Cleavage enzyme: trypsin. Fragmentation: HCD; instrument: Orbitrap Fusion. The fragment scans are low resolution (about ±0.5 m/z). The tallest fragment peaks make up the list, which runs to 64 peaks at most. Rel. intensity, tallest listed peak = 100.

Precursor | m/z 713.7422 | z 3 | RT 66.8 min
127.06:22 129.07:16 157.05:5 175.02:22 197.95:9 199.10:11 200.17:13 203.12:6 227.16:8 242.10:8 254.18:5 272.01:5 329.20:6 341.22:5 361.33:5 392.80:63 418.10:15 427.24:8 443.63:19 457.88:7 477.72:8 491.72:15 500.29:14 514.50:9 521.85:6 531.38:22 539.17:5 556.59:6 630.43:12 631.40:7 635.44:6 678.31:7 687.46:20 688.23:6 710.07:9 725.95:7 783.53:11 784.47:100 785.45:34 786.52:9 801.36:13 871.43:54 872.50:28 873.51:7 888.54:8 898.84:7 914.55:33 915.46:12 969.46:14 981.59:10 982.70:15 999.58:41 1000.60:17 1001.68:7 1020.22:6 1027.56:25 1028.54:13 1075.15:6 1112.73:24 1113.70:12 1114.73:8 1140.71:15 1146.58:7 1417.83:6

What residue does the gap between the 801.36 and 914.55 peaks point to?
That is a gap of 113.19, so it matches leucine or isoleucine (L/I) (residue mass 113.08).

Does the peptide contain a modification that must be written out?
None to report.

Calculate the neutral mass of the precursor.
It comes to 2138.205 Da, via (m/z − 1.00728) × 3.

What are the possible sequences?
AKELTGSNLLLQSPGVLTAAR 99%

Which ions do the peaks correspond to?
y1-H2O = 157.05, y1 = 175.02, b2 = 200.17, b3 = 329.20, y8++ = 392.80, b9++ = 457.88, y10++ = 500.29, b10++ = 514.50, y5 = 531.38, y6 = 630.43, b13++ = 678.31, y7 = 687.46, y8 = 784.47, y8 iso1 = 785.45, b8 = 801.36, y9 = 871.43, y9 iso1 = 872.50, b9 = 914.55, b9 iso1 = 915.46, y10-H2O = 981.59, y10 = 999.58, y10 iso1 = 1000.60, b10 = 1027.56, b10 iso1 = 1028.54, y11 = 1112.73, y11 iso1 = 1113.70, b11 = 1140.71

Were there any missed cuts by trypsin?
Total missed: 1 (after K2).

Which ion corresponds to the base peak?
The ion at m/z 784.47 is y8, corresponding to the last 8 residues (PGVLTAAR), charge 1+.

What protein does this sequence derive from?
Protein EVI2A (Evi2a, P20934), residues 191 to 211.